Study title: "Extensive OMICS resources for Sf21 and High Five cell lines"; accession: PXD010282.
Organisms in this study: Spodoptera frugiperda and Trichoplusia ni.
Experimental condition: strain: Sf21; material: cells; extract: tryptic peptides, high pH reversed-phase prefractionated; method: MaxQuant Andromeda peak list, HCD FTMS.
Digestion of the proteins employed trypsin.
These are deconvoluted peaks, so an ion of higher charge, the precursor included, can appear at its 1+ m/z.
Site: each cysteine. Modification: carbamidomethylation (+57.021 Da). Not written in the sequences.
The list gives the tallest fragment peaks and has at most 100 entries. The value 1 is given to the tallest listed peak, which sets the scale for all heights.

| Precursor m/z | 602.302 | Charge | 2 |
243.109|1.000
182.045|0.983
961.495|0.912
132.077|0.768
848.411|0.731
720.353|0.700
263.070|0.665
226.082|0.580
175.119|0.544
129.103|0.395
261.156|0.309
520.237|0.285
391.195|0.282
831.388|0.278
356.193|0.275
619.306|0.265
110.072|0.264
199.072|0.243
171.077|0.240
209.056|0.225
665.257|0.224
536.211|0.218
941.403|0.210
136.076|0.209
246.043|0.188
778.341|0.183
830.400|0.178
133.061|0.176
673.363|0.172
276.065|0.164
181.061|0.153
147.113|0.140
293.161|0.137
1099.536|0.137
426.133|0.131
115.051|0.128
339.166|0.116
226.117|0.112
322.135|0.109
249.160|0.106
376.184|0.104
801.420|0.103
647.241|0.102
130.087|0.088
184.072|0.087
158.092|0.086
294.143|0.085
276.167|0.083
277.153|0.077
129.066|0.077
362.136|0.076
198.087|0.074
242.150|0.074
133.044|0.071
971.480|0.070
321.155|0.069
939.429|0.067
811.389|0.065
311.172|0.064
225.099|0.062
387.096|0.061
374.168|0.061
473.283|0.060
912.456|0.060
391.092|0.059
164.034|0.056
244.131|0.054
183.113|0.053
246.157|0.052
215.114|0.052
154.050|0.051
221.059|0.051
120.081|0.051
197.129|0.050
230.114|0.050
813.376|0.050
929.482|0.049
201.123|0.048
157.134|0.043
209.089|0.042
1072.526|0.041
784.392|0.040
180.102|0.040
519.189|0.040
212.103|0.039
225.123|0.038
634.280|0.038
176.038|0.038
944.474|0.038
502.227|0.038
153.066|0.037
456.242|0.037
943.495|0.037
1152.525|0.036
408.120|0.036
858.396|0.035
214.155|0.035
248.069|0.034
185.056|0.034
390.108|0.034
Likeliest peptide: NQLQTVESER, 99%
Modified residues: none
Elemental formula: C48H82N16O20
Cleavages seen: 7 of 9
Precursor neutral mass: 1202.589 Da
Marked peaks: 158.092 y1-NH3+, 175.119 y1+, 215.114 a2+, 225.099 b2-H2O+, 226.082 b2-NH3+, 243.109 b2+, 339.166 b3-NH3+, 356.193 b3+, 374.168 y3-NH3+, 391.195 y3+, 502.227 y4-H2O+, 520.237 y4+, 619.306 y5+, 720.353 y6+, 830.400 y7-H2O+, 831.388 y7-NH3+, 848.411 y7+, 944.474 y8-NH3+, 961.495 y8+, 1072.526 y9-NH3+